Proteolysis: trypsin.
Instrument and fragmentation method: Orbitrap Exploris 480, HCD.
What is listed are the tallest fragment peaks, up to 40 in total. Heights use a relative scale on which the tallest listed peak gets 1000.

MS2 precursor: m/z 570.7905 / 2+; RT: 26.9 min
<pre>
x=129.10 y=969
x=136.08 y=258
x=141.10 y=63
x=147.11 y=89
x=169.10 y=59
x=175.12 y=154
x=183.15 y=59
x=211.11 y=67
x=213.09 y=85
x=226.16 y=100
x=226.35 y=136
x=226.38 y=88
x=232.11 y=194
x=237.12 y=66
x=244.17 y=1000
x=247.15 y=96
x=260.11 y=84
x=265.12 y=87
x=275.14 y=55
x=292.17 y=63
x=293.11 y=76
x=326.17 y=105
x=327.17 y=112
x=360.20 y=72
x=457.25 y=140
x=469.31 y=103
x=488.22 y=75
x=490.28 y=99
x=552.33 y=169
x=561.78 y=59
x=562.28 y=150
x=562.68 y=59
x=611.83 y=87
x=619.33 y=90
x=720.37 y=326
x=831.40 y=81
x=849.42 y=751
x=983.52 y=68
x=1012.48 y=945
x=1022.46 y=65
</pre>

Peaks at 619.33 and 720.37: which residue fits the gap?
Peak-to-peak difference 101.04; matches threonine (T), residue mass 101.05.

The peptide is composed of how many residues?
9 amino acid residues.

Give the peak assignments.
- 175.12: y1+
- 490.28: y4+
- 619.33: y5+
- 720.37: y6+
- 849.42: y7+
- 1012.48: y8+
- 292.17: b2+
- 831.40: y7-H2O+
- 275.14: b2-NH3+
- 561.78: parent-H2O++
- 562.28: parent-NH3++
- 265.12: YE-CO internal
- 293.11: YE internal
- 136.08: imm(Y)

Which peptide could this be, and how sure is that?
- KYETELAMR | 99%

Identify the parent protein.
Keratin, type I cytoskeletal 18 (KRT18, P05783), residues 167 to 175.

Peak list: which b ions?
b2.

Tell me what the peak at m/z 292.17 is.
The signal at m/z 292.17 is annotated b2+: the first 2 residues (KY), charge 1+.